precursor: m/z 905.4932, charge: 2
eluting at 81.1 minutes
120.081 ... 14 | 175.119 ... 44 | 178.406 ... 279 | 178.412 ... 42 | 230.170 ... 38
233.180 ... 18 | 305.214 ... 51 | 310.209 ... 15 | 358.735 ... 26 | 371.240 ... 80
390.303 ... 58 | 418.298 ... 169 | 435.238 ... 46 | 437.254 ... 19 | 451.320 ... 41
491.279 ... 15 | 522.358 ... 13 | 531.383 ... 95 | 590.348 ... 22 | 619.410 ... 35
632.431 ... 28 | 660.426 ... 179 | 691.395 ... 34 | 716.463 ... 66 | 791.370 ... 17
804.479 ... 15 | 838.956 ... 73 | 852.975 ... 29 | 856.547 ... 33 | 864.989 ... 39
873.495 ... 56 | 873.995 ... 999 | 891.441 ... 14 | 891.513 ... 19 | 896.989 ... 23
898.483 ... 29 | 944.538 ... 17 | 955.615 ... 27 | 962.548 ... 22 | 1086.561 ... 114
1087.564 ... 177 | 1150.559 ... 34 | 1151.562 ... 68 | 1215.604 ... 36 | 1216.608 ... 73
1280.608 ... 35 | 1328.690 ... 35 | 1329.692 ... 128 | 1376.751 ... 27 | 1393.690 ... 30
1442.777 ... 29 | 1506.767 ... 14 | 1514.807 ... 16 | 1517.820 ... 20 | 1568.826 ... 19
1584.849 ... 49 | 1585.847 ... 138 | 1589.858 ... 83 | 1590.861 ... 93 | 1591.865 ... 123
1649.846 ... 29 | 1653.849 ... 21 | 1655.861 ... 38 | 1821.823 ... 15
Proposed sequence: (tmtpro)-LLEPVVSMSDM(ox)LR (prob. 0.98)
PTMs: a TMTpro tag on the N-terminus and oxidation on M11; Chemical formula: C72[13C]7H137N17[15N]2O24S2; Theoretical neutral mass: 1808.9701 Da; Precursor mass error: +1.0 ppm; Bonds covered: 7 of 12; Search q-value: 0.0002
Ions assigned: y1 = 175.119, tag ion = 305.214, y3-CH4SO = 371.240, a1 = 390.303, b1 = 418.298, y3 = 435.238, b2 = 531.383, a3 = 632.431, b3 = 660.426, y7-CH4SO = 791.370, b5 = 856.547, parent-CH4SO^2+ = 873.495, b6 = 955.615, y10-CH4SO = 1086.561, y10 = 1150.559, y11-CH4SO = 1215.604, y12-CH4SO = 1328.690

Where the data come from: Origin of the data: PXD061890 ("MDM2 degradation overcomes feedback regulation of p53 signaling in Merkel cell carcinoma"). Sample origin: Homo sapiens. The digest was prepared with trypsin. Tandem mass spectra were obtained on Orbitrap Fusion Lumos by means of HCD fragmentation.